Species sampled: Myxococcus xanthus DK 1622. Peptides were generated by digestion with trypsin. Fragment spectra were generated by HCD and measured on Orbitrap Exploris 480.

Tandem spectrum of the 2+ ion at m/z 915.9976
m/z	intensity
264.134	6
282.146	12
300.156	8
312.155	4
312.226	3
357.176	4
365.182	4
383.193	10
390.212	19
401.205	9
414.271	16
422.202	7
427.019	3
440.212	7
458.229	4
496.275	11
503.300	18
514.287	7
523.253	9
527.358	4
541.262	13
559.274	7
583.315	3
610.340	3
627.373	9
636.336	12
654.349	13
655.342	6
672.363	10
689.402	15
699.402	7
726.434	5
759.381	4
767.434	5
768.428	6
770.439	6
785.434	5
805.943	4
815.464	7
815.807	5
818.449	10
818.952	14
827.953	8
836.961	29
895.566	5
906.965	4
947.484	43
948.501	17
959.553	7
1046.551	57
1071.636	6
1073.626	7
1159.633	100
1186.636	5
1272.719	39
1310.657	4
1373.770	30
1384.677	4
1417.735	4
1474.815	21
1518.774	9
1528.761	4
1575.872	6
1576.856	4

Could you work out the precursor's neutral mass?
In daltons, 1829.981, from (m/z − 1.00728) × 2.

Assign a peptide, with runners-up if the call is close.
#1 ASPTTTILVEESVLGWK (99%)

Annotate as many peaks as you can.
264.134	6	?
282.146	12	int(PTT-H2O)
300.156	8	int(PTT)
312.155	4	?
312.226	3	?
357.176	4	b4
365.182	4	?
383.193	10	?
390.212	19	y3
401.205	9	int(PTTT)
414.271	16	?
422.202	7	?
427.019	3	?
440.212	7	b5-H2O
458.229	4	b5
496.275	11	?
503.300	18	y4
514.287	7	int(PTTTI)
523.253	9	?
527.358	4	?
541.262	13	b6-H2O
559.274	7	b6
583.315	3	?
610.340	3	?
627.373	9	int(PTTTIL)
636.336	12	?
654.349	13	b7-H2O
655.342	6	?
672.363	10	b7
689.402	15	y6
699.402	7	?
726.434	5	?
759.381	4	?
767.434	5	b8-H2O
768.428	6	?
770.439	6	?
785.434	5	b8
805.943	4	?
815.464	7	?
815.807	5	?
818.449	10	y7
818.952	14	?
827.953	8	y15-H2O 2+
836.961	29	y15 2+
895.566	5	?
906.965	4	?
947.484	43	y8
948.501	17	?
959.553	7	?
1046.551	57	y9
1071.636	6	?
1073.626	7	?
1159.633	100	y10
1186.636	5	?
1272.719	39	y11
1310.657	4	?
1373.770	30	y12
1384.677	4	?
1417.735	4	?
1474.815	21	y13
1518.774	9	?
1528.761	4	?
1575.872	6	y14
1576.856	4	?